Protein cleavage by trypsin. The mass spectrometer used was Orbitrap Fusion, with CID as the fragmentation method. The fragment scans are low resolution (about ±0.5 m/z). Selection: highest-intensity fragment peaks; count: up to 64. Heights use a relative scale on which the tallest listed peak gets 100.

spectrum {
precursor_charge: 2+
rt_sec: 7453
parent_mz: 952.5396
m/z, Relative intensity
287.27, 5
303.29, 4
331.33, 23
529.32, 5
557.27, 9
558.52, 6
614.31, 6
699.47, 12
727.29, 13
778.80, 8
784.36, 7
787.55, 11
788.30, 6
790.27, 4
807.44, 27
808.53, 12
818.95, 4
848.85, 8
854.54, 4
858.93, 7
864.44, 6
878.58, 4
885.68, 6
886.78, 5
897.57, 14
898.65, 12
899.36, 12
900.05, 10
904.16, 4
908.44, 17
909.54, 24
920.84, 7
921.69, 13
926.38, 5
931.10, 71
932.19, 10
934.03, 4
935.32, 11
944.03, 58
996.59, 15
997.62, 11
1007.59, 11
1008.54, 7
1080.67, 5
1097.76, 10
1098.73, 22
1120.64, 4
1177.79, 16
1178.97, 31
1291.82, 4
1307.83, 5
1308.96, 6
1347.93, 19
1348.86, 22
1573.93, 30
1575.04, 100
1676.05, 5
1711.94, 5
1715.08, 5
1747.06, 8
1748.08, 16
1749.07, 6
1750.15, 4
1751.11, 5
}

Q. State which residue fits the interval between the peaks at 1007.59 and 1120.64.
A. Gap 113.05: leucine or isoleucine (L/I), residue mass 113.08.

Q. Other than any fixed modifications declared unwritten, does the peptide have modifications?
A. Yes. Reportable: a TMT 6/10/11-plex tag on the N-terminus.

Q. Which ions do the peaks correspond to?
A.
- 303.29: a1
- 331.33: b1
- 529.32: a3
- 557.27: b3
- 614.31: b4
- 699.47: a5
- 727.29: b5
- 784.36: b6
- 787.55: y15++
- 807.44: y7
- 808.53: y7 M+1
- 897.57: b7
- 908.44: y8
- 944.03: precursor-H2O++
- 996.59: b8
- 997.62: b8 M+1
- 1007.59: y9
- 1008.54: y9 M+1
- 1080.67: b9-NH3
- 1097.76: b9
- 1120.64: y10
- 1177.79: y11
- 1307.83: b11
- 1347.93: y13
- 1573.93: y15
- 1711.94: b15-H2O

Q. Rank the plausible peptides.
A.
1) (tmt)-TPEGLGLVTPLTTGYR	near certain, 99%

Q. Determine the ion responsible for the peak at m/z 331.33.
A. m/z 331.33 represents b1, namely the first residue (T), charge 1+.

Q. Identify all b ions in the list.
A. b1, b3, b4, b5, b6, b7, b8, b9 and b11.

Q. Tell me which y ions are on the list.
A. y7, y8, y9, y10, y11, y13 and y15.

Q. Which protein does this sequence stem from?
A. Uncharacterized protein (PAPYR_7266, A0ABQ8UIT2), residues 530 to 545; the same sequence is also encoded elsewhere (other genes: 1).